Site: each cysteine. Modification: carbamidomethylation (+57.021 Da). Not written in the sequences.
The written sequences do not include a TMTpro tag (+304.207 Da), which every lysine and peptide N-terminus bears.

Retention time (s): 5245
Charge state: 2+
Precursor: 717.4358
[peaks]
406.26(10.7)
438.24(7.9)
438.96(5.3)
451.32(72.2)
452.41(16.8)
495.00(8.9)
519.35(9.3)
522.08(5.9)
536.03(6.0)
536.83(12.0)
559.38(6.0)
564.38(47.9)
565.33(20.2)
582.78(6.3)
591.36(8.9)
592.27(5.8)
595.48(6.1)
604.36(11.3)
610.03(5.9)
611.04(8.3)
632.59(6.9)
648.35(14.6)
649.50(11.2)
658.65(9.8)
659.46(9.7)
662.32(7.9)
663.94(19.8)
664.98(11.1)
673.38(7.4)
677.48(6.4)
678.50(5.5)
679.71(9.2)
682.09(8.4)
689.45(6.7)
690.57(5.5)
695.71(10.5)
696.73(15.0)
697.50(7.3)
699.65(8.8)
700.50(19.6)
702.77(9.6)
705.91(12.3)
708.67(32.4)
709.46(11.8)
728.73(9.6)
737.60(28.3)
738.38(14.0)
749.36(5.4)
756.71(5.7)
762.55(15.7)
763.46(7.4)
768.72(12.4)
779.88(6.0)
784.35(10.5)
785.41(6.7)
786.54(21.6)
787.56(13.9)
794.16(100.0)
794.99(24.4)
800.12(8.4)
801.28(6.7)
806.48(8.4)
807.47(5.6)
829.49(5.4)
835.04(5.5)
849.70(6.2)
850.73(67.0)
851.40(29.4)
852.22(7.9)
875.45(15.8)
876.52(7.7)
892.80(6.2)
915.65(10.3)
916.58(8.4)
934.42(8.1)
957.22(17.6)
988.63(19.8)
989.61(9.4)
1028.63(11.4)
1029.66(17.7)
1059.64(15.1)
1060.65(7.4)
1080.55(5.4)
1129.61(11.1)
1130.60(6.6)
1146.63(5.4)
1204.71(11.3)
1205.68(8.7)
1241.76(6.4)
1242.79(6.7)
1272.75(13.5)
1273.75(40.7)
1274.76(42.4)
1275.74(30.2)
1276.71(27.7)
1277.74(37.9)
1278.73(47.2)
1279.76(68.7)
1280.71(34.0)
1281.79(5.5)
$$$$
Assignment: TLENLLASIR
Reliability: very likely, 90%
Modifications: only the fixed ones | Elemental formula: C57[13C]7H113N15[15N]2O19 | Calculated mass: 1432.8574 Da | Precursor mass error: -0.3 ppm | Bonds covered: 8 of 9 | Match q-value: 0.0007 | Taxon: Homo sapiens | Precursor neutral mass: 1432.857 Da | Residues the ladder does not order: I9-R10
Explained peaks:
- 406.26: b1
- 519.35: b2
- 559.38: y5
- 648.35: b3
- 708.67: precursor-18^2+
- 762.55: b4
- 763.46: b4 13C
- 786.54: y7
- 787.56: y7 13C
- 875.45: b5
- 876.52: b5 13C
- 915.65: y8
- 988.63: b6
- 989.61: b6 13C
- 1028.63: y9
- 1059.64: b7
- 1060.65: b7 13C
- 1129.61: b8-17
- 1130.60: b8-17 13C
- 1146.63: b8
- 1241.76: b9-18
- 1242.79: b9-17

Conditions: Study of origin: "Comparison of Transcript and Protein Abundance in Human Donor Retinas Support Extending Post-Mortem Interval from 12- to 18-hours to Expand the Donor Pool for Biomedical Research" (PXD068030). Sampled organism(s): Homo sapiens. Experimental condition: material: retina (macular punch inferior to fovea); mixed in multiplex: post-mortem interval 12 h and 18 h, 7 donors; fraction: high pH fraction 32% acetonitrile. Protein cleavage by trypsin. Peptides were fragmented with CID and the spectra were recorded on Orbitrap Eclipse. The fragment scans are low resolution (about ±0.5 m/z).